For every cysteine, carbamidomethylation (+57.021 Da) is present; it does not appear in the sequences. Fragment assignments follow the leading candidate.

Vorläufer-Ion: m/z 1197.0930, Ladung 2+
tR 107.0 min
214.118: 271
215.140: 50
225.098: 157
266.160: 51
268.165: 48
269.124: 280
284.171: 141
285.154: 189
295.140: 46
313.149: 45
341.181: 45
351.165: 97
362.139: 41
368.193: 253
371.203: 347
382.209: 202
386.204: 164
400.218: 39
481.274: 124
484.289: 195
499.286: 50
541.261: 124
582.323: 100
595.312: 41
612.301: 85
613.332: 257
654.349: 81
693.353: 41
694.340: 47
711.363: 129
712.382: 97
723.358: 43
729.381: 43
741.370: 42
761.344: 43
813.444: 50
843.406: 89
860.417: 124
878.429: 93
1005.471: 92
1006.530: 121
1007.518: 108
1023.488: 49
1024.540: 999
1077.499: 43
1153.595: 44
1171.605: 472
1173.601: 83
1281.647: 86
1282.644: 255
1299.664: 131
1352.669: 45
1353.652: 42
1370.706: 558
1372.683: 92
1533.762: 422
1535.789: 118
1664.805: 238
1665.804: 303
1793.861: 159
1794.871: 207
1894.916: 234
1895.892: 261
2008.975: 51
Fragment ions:
y2 +HK	284.171
y3 +S	371.203
y4 +I	484.289
y5 +E	613.332
y7 +TV	813.444
y9 +PN	1024.540
y10 +F	1171.605
y11 +Q	1299.664
y12 +A	1370.706
y13 +Y	1533.762
y14 +M	1664.805
y15 +E	1793.861
y16 +T	1894.916
b2 +VN	214.118
b3 +A	285.154
b4 +T	386.204
b5 +L	499.286
b7 +TE	729.381
b8 +M	860.417
b9 +Y	1023.488
y2-H2O	266.160
y5-H2O	595.312
y9-H2O	1006.530
y9-NH3	1007.518
y10-H2O	1153.595
y11-H2O	1281.647
y11-NH3	1282.644
b4-H2O	368.193
b5-H2O	481.274
b6-H2O	582.323
b7-H2O	711.363
b9-H2O	1005.471
b10-NH3	1077.499
internal TL	215.140
internal SH	225.098
internal PNT-H2O	295.140
internal PNT	313.149
internal TEM	362.139
internal NATL	400.218
internal PNTVE	541.261
internal PNTVEI	654.349
y14 isotope	1665.804
y15 isotope	1794.871
Candidates:
  VNATLTEMYAQFPNTVEISHK: 99%
Modifications: none | Elemental formula: C106H165N27O34S | Monoisotopic mass: 2392.1733 Da | Precursor error: -0.8 ppm | Source protein: Twin-arginine translocation pathway signal sequence domain protein, putative (SPO2077, Q5LRP8) | Location: 43-63 | Neutral mass: 2392.171 Da

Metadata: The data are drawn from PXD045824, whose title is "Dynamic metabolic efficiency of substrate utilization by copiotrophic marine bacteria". Organisms in this study: Alteromonas macleodii and Ruegeria pomeroyi DSS-3. The peptides result from digestion with trypsin. Acquired on Orbitrap Fusion.